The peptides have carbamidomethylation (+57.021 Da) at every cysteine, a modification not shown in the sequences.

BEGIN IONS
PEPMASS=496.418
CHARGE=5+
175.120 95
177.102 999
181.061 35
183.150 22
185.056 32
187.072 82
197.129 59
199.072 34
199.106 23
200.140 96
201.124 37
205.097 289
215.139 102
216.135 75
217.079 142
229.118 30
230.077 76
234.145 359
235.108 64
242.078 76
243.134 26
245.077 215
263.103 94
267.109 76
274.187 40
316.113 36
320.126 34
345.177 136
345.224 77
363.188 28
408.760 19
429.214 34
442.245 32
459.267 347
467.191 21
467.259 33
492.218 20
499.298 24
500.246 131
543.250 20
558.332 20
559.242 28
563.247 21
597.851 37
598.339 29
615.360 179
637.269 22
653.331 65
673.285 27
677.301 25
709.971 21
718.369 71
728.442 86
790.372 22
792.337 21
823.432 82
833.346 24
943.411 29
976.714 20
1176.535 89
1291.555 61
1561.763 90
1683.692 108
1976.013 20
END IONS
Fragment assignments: 234.145 y2 +SK, 363.188 y3 +E, 500.246 y4 +H, 1176.535 y10, 1291.555 y11 +D, 1683.692 y14 +DNY, 205.097 b2 +FG, 467.191 b4 +FD, 216.135 y2-H2O, 345.177 y3-H2O, 833.346 y14-H2O^2, 177.102 a2, 200.140 int AK, 230.077 int DN, 235.108 int AY, 245.077 int DE, 263.103 int FD, 267.109 int HE, 316.113 int DEA, 320.126 int GFD, 492.218 int YRGD
First choice: FGFDEAKDNYDNAYRGDHESK
How sure: 90%
Modified residues: none
Molecular formula: C107H148N30O39
Theoretical neutral mass: 2477.0520 Da
Matched intensity: 56%
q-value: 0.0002
Stretches of unproven order: F1-G2, F3-D4, E5-K7, D8-Y10, N12-D17, S20-K21

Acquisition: The sample analysed here came from Verticillium dahliae JR2. The sample: strain: JR2; material: mycelium; medium: potato dextrose medium; time: 5 days growth; extract: GFP-Trap pull-down eluate. Cleaved with trypsin. MS/MS acquired on Q Exactive HF. Fragment m/z values are singly charged equivalents where a charge could be assigned, and as recorded otherwise.